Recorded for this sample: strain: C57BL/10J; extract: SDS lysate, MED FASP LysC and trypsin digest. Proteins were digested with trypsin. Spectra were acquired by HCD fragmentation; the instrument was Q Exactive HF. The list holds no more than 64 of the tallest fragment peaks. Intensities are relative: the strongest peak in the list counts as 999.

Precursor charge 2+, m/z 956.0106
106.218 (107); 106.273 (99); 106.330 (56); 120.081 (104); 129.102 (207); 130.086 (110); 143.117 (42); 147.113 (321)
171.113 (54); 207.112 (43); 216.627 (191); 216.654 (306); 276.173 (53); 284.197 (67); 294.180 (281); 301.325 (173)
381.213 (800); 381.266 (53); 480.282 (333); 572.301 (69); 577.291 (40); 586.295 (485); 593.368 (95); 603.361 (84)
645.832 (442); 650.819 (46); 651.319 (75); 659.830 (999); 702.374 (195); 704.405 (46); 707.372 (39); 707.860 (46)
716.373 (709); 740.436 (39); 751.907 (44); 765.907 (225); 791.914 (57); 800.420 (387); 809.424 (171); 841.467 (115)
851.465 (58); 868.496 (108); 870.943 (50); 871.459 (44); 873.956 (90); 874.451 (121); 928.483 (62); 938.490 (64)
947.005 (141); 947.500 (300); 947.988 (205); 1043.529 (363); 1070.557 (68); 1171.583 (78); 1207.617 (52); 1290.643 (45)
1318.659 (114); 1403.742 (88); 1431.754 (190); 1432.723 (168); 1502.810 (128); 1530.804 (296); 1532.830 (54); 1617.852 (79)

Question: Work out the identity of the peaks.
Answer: 147.113 = y1 +K | 294.180 = y2 +F | 381.213 = y3 +S | 480.282 = y4 +V | 593.368 = y5 +L | 740.436 = y6 +F | 868.496 = y7 +Q | 1070.557 = y9 +SD | 1207.617 = y10 +H | 171.113 = b2 +GI | 284.197 = b3 +L | 603.361 = b5 +YR | 704.405 = b6 +T | 841.467 = b7 +H | 1043.529 = b9 +SD | 1171.583 = b10 +Q | 586.295 = b10^2+ | 1318.659 = b11 +F | 659.830 = b11^2+ | 1431.754 = b12 +L | 716.373 = b12^2+ | 1530.804 = b13 +V | 765.907 = b13^2+ | 1617.852 = b14 +S | 809.424 = b14^2+ | 129.102 = y1-H2O | 130.086 = y1-NH3 | 276.173 = y2-H2O | 851.465 = y7-NH3 | 1290.643 = y11-H2O | 645.832 = y11-H2O^2+ | 577.291 = b10-H2O^2+ | 650.819 = b11-H2O^2+ | 651.319 = b11-NH3^2+ | 707.372 = b12-H2O^2+ | 707.860 = b12-NH3^2+ | 800.420 = b14-H2O^2+ | 873.956 = b15-H2O^2+ | 874.451 = b15-NH3^2+ | 143.117 = a2 | 1403.742 = a12 | 1502.810 = a13 | 947.005 = prec-H2O^2+ | 947.500 = prec-NH3^2+ | 120.081 = F immonium

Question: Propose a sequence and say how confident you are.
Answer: GILYRTHSDQFLVSFK (prob. 0.99)

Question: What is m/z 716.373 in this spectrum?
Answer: m/z 716.373 is b12^2+: the first 12 residues (GILYRTHSDQFL), charge 2+.